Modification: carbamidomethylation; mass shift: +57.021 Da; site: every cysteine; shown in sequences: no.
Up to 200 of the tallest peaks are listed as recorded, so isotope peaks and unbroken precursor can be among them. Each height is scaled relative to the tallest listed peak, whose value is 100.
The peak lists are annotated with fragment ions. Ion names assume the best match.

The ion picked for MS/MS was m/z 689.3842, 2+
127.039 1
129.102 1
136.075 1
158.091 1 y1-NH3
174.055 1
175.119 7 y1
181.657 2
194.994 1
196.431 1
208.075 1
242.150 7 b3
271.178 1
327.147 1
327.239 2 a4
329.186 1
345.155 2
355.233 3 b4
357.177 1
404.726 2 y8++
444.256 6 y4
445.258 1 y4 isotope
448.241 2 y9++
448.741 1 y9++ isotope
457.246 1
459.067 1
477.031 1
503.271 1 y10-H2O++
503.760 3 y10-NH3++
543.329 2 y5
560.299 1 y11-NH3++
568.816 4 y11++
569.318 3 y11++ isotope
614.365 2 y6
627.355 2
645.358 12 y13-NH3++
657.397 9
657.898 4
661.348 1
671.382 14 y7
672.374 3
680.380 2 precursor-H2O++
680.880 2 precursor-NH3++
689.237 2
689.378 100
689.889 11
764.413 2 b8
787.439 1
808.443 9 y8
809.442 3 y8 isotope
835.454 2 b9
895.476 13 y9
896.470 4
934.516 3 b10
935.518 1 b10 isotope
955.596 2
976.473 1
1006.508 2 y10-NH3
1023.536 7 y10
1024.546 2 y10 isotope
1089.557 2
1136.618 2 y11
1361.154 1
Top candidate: AGILQSHGAVPTAR
ID confidence: confident, 99%
Modified residues: none
Formula: C59H100N20O18
Monoisotopic mass: 1376.7524 Da
Error: +1.0 ppm
Taxon: Mycobacterium tuberculosis
Order not fixed by the main ion series: A1-I3, P11-A13

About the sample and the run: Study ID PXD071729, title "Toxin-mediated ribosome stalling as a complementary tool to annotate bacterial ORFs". Sample species: Mycobacterium tuberculosis H37Rv. Protein digestion was performed with trypsin. The mass spectrometer was Orbitrap Eclipse.